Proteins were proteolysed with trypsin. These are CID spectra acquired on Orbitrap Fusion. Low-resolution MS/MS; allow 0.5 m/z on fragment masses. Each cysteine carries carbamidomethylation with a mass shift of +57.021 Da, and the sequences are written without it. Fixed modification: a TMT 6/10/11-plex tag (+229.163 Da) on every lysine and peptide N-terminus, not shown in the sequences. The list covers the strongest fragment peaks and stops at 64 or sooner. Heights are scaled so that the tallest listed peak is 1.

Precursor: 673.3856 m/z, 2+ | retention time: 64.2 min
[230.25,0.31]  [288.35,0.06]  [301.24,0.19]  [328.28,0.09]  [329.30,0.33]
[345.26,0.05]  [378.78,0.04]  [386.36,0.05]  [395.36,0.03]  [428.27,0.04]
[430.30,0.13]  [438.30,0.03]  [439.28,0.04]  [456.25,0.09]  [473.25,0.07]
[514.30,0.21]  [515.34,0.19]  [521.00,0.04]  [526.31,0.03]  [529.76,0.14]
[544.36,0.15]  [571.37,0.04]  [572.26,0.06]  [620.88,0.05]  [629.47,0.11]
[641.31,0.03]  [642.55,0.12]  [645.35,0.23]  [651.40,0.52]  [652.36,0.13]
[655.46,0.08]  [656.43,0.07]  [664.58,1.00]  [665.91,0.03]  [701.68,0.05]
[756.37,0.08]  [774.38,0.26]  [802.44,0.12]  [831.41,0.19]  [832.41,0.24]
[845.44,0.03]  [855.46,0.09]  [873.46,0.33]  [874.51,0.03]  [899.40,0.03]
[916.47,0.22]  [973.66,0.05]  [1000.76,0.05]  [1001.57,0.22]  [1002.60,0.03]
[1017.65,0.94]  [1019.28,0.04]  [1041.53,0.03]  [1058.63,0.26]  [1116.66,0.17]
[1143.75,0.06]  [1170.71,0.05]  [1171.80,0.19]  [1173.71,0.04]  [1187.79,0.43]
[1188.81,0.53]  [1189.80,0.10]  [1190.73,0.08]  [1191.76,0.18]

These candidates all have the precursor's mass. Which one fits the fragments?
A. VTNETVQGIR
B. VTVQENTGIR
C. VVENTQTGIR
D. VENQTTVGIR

Answer A: VTNETVQGIR. b and y ions matched in the spectrum: 15 for A, 10 for B, 9 for C and 9 for D.

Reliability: near certain, 99%
Interpreted peaks: y2 288.35, y3 345.26, y4 473.25, y5 572.26, y7 802.44, y8 916.47, y9 1017.65, b1 329.30, b2 430.30, b3 544.36, b5 774.38, b6 873.46, b7 1001.57, b8 1058.63, b9 1171.80, y4-NH3 456.25, y8-NH3 899.40, b3-H2O 526.31, b5-H2O 756.37, b6-H2O 855.46, b8-NH3 1041.53, a1 301.24, a4 645.35, a7 973.66, a9 1143.75, y3-NH3 or y6-H2O++ 328.28, p-H2O++ 664.58, b6 isotope 874.51, b7 isotope 1002.60